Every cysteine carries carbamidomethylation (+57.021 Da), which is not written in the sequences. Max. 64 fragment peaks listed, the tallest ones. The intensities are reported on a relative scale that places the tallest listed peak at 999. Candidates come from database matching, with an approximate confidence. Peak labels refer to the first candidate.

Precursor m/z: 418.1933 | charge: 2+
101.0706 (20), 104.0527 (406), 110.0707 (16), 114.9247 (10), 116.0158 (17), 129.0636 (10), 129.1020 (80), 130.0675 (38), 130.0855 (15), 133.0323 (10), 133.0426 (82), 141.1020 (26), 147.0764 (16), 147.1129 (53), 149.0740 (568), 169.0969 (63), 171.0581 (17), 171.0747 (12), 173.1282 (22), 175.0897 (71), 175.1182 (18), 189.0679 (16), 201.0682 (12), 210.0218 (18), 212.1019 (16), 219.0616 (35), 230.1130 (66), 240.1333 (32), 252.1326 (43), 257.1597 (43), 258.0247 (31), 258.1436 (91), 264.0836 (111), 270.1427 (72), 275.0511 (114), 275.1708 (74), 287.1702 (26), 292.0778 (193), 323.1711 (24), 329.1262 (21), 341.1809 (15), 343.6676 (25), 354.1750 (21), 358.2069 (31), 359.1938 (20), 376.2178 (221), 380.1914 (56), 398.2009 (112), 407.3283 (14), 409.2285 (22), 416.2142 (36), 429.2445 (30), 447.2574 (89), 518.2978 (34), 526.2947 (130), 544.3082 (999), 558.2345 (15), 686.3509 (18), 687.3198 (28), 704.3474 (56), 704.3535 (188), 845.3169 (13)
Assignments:
147.1129,y1
275.1708,y2
376.2178,y3
447.2574,y4
544.3082,y5
704.3474,y6
292.0778,b2
129.1020,y1-H2O
130.0855,y1-NH3
257.1597,y2-H2O
258.1436,y2-NH3
358.2069,y3-H2O
359.1938,y3-NH3
429.2445,y4-H2O
526.2947,y5-H2O
687.3198,y6-NH3
343.6676,y6-H2O^2
264.0836,a2
141.1020,int. PA-CO
169.0969,int. PA
212.1019,int. TQ-H2O
230.1130,int. TQ
252.1326,int. PAT-H2O
270.1427,int. PAT
329.1262,int. CPA
398.2009,int. PATQ
101.0706,Q immonium
104.0527,M immonium
133.0426,C(cam) immonium
Best candidate: MCPATQK - 0.99
Modified residues: only the fixed ones | Elemental formula: C33H58N10O11S2 | Calculated monoisotopic mass: 834.3728 Da | Precursor mass error: -0.9 ppm | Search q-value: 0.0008

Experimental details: Digestion: trypsin. The mass spectrometer was Orbitrap Fusion Lumos.